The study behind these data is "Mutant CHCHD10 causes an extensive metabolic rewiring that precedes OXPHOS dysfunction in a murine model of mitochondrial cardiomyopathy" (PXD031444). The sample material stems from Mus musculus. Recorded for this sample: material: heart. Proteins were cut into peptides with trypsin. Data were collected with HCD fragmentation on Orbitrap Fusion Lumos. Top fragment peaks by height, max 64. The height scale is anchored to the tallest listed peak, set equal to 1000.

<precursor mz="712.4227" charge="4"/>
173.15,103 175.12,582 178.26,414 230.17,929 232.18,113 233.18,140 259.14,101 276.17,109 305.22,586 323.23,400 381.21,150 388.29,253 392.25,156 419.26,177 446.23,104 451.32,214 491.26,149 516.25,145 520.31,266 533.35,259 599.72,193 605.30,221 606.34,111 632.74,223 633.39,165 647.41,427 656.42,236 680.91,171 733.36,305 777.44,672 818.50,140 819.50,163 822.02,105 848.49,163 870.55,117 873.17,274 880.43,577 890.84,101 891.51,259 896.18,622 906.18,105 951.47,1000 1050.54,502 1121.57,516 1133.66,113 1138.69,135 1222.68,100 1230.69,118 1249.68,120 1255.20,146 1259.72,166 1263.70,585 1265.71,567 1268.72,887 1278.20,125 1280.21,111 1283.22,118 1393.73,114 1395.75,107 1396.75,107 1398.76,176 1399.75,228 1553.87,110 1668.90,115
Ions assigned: y1 +R at 175.12; y2 +T at 276.17; y4 +SQ at 491.26; y5 +N at 605.30; y6 +Q at 733.36; y7 +F at 880.43; y8 +A at 951.47; y9 +V at 1050.54; y10 +A at 1121.57; y11 +K(tmtpro) at 1553.87; y11++ at 777.44; y12 +D at 1668.90; b1 +(tmtpro)-S at 392.25; b2 +Q at 520.31; b3 +L at 633.39; b4++ +K(tmtpro) at 533.35; b6++ +ID at 647.41; b8+++ +K(tmtpro)A at 599.72; b9+++ +V at 632.74; b10+++ +A at 656.42; y2-NH3 at 259.14; tag ion at 305.22
Call: (tmtpro)-SQLK(tmtpro)IDK(tmtpro)AVAFQNSQTR
Reliability: high, 99%
Chemical formula: C107[13C]21H215N29[15N]6O36
Calculated mass: 2845.6596 Da
Precursor mass error: +0.7 ppm
Cleavages seen: 15 of 16
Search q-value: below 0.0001
From protein: Cytochrome b-c1 complex subunit 2, mitochondrial (Uqcrc2, Q9DB77)
Location: 156-172
Observed mass: 2845.662 Da